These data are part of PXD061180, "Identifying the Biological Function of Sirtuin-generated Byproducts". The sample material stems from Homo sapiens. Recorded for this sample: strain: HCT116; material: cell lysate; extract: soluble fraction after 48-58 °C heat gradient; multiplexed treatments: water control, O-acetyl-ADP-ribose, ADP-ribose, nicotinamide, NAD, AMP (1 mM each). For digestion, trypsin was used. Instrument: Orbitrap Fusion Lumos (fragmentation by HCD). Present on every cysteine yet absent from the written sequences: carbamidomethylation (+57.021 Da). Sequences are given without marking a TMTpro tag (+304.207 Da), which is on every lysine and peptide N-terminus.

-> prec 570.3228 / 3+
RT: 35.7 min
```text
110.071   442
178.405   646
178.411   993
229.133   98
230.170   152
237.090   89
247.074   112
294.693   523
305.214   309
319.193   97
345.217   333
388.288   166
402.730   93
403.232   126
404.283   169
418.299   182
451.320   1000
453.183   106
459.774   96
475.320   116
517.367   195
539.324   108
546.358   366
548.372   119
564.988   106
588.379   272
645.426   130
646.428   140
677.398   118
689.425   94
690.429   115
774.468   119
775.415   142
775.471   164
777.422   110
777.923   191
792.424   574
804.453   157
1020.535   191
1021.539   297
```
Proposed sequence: LGAMDIDTHK
Match confidence: almost certain
PTMs: only the fixed ones
Mass error: -0.5 ppm
Cleavages seen: 9 of 9
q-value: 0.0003
Stretches of unproven order: none
Explained peaks:
| m/z | ion |
|---|---|
| 451.320 | y1 |
| 792.424 | b5 |
| 294.693 | y2++ |
| 110.071 | imm. H |
| 546.358 | b3 |
| 345.217 | y3++ |
| 305.214 | whole tag |
| 588.379 | y2 |
| 1020.535 | b7 |
| 418.299 | b1 |
| 804.453 | y4 |
| 677.398 | b4 |
| 475.320 | b2 |
| 247.074 | internal-MD |
| 689.425 | y3 |
| 402.730 | y4++ |